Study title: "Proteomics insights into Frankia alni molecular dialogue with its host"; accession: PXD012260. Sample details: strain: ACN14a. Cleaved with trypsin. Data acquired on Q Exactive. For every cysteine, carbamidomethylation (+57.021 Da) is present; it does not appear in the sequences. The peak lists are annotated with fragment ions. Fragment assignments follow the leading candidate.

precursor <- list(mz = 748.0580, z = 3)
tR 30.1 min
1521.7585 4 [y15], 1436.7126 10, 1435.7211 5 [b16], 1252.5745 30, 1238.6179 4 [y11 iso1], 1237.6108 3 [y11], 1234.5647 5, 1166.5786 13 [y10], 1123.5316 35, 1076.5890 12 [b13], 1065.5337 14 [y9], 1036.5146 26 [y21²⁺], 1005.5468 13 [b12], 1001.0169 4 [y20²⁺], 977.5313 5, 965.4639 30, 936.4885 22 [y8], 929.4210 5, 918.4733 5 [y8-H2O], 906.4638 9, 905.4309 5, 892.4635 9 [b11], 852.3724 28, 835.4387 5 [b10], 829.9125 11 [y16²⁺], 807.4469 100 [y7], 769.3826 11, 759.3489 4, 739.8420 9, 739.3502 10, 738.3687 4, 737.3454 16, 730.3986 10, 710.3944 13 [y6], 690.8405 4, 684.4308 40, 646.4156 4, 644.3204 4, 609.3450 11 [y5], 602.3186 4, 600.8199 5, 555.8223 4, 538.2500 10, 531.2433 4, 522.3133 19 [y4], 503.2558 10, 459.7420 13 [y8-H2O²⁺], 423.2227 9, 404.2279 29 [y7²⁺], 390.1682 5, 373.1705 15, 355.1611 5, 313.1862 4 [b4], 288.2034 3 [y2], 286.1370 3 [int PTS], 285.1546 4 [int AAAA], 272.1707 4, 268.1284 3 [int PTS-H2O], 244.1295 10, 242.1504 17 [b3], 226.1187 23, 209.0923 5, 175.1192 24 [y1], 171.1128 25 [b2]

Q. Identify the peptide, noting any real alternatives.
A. VAAAASIHGGGIATEEPTSPHLR 99%

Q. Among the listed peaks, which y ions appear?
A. y1, y2, y4, y5, y6, y7, y8, y9, y10, y11, y15, y16, y20 and y21.